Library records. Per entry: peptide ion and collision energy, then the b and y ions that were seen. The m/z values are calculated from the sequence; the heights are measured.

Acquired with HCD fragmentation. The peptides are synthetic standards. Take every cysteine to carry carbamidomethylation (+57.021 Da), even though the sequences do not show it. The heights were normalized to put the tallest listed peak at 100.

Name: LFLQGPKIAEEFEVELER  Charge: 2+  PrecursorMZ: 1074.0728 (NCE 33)
175.119[30] <y1>
261.160[85] <b2>
304.162[5] <y2>
374.244[23] <b3>
417.246[20] <y3>
502.302[7] <b4>
546.288[13] <y4>
559.324[7] <b5>
645.357[24] <y5>
746.388[2] <y12++>
751.898[3] <b13++>
774.399[8] <y6>
784.472[8] <b7>
794.914[22] <y13++>
823.425[33] <y14++>
887.455[24] <y15++>
897.556[25] <b8>
921.468[26] <y7>
943.997[63] <y16++>
968.593[5] <b9>
1017.531[26] <y17++>
1050.510[27] <y8>
1097.635[6] <b10>
1179.553[30] <y9>
1226.678[6] <b11>
1250.590[100] <y10>
1363.674[41] <y11>
1491.769[5] <y12>
1588.822[27] <y13>
1601.857[2] <b14>
1645.843[27] <y14>
1730.900[3] <b15>

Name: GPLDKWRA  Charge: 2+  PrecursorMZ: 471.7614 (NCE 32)
155.081[61] <b2>
246.156[6] <y2>
268.166[8] <b3>
338.182[3] <y5++>
383.193[10] <b4>
394.724[4] <y6++>
427.238[8] <b7++>
432.235[29] <y3>
443.251[32] <y7++>
560.330[53] <y4>
675.357[100] <y5>
788.441[68] <y6>
885.494[1] <y7>

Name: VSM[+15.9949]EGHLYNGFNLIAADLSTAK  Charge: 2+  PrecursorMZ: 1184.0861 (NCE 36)
147.113[68] <y1>
218.150[79] <y2>
319.198[62] <y3>
406.230[100] <y4>
463.186[11] <b4>
519.314[87] <y5>
626.277[15] <b11++>
634.341[45] <y6>
657.266[82] <b6>
683.298[41] <b12++>
705.378[48] <y7>
739.840[33] <b13++>
770.350[57] <b7>
776.415[94] <y8>
889.499[34] <y9>
933.413[21] <b8>
1047.456[11] <b9>
1104.478[14] <b10>
1251.546[16] <b11>
1320.716[22] <y13>
1365.589[23] <b12>
1434.759[17] <y14>
1597.822[20] <y15>

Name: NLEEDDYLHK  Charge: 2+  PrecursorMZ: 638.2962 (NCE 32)
147.113[12] <y1>
228.134[65] <b2>
284.172[60] <y2>
338.177[1] <y5++>
357.177[27] <b3>
395.690[2] <y6++>
397.256[16] <y3>
460.211[1] <y7++>
486.219[2] <b4>
524.733[5] <y8++>
560.319[20] <y4>
581.275[10] <y9++>
675.346[16] <y5>
716.273[1] <b6>
790.373[27] <y6>
879.337[1] <b7>
919.416[57] <y7>
1048.458[100] <y8>
1161.542[3] <y9>

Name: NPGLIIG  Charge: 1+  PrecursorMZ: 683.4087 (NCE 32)
189.123[4] <y2>
212.103[55] <b2>
269.124[70] <b3>
302.207[3] <y3>
382.208[100] <b4>
495.293[50] <b5>
569.366[13] <y6>
608.377[8] <b6>

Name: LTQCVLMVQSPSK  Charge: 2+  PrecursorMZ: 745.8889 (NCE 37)
147.113[17] <y1>
215.139[13] <b2>
234.145[22] <y2>
331.198[100] <y3>
343.198[5] <b3>
418.230[75] <y4>
503.228[7] <b4>
546.288[29] <y5>
602.297[5] <b5>
645.357[42] <y6>
776.397[49] <y7>
889.481[56] <y8>
988.550[23] <y9>
1148.580[18] <y10>
1276.639[2] <y11>
1377.687[2] <y12>

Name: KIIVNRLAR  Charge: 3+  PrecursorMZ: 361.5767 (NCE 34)
175.119[34] <y1>
242.186[1] <b2>
246.156[4] <y2>
258.174[1] <y4++>
315.196[4] <y5++>
359.240[7] <y3>
364.730[21] <y6++>
421.272[100] <y7++>
477.814[96] <y8++>
629.384[2] <y5>
728.453[2] <y6>

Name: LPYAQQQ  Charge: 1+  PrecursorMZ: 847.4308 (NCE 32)
147.076[42] <y1>
211.144[70] <b2>
275.135[64] <y2>
374.207[62] <b3>
403.194[27] <y3>
445.245[72] <b4>
474.231[15] <y4>
573.303[100] <b5>
637.294[5] <y5>
701.362[62] <b6>
734.347[85] <y6>

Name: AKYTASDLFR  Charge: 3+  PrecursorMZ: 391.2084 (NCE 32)
175.119[58] <y1>
200.139[13] <b2>
218.139[5] <y3++>
322.187[100] <y2>
363.203[9] <b3>
435.271[97] <y3>
464.250[18] <b4>
535.287[9] <b5>
550.298[59] <y4>
637.330[46] <y5>
708.367[7] <y6>
737.346[6] <b7>
809.415[4] <y7>